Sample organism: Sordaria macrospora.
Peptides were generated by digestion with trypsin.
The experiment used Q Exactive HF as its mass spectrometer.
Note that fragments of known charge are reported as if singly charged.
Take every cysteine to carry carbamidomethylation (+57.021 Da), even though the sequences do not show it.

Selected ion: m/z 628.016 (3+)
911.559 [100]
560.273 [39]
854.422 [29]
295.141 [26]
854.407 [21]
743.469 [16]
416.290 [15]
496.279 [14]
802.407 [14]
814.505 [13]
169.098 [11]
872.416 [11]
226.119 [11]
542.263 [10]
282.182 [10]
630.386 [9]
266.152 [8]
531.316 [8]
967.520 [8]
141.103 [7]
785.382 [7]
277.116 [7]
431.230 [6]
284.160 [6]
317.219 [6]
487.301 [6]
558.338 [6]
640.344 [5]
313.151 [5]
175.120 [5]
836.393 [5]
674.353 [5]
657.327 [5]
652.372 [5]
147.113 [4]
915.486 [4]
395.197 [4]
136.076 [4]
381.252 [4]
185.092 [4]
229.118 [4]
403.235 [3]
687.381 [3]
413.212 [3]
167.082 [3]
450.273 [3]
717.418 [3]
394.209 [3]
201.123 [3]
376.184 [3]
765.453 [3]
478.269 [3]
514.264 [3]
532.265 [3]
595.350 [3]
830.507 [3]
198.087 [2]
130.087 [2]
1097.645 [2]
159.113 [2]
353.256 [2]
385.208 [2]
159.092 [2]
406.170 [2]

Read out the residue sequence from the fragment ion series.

The precursor appears at m/z 628.016 with charge 3+; its neutral mass is 1881.026 Da.

From the C-terminus, the y series, with water plus one proton (19.018) as its origin:
y1 147.113: +128.095 = K
y3 317.219: +170.106 = perhaps A + V, or G + L/I (order unknown)
y4 416.290: +99.071 = V
y5 531.316: +115.026 = D
y6 630.386: +99.070 = V
y7 743.469: +113.083 = L/I
y8 814.505: +71.036 = A
y9 911.559: +97.054 = P
Subtracting the last y ion from MH+: 970.47 = a gap, left open

Beginning at a proton (1.007), read the b ions from the N-terminus:
b2 185.092: +184.085 = perhaps P + S (order unknown)
b3 284.160: +99.068 = V
b4 431.230: +147.070 = F
b5 560.273: +129.043 = E
b6 657.327: +97.054 = P
b7 785.382: +128.055 = Q
b8 872.416: +87.034 = S

b 872.416 plus y 911.559 differs from the neutral mass plus two protons by 99.07 = V

From these steps alone: [184.085 Da]VFEPQSVPALVDV[170.106 Da]K. L stands for leucine or isoleucine, which have the same mass.

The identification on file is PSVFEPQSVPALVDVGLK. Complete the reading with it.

Gap 184.085 -> PS (184.085)
Gap 170.106 -> GL (170.106)
Peptide mass: 1881.025 Da (calculated).

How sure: high
Matched peaks: 147.11 y1+ +K, 317.22 y3+ +GL, 159.11 y3++, 416.29 y4+ +V, 531.32 y5+ +D, 630.39 y6+ +V, 743.47 y7+ +L, 814.51 y8+ +A, 911.56 y9+ +P, 185.09 b2+ +PS, 284.16 b3+ +V, 431.23 b4+ +F, 560.27 b5+ +E, 657.33 b6+ +P, 785.38 b7+ +Q, 872.42 b8+ +S, 130.09 y1-NH3+, 167.08 b2-H2O+, 266.15 b3-H2O+, 542.26 b5-H2O+, 854.41 b8-H2O+, 403.24 a4+, 141.10 PA-CO internal, 169.10 PA internal, 226.12 PQ internal, 282.18 PAL internal, 295.14 PQS-H2O internal, 313.15 PQS internal, 381.25 VPAL internal, 385.21 DVGL internal, 496.28 PALVD internal, 595.35 PALVDV internal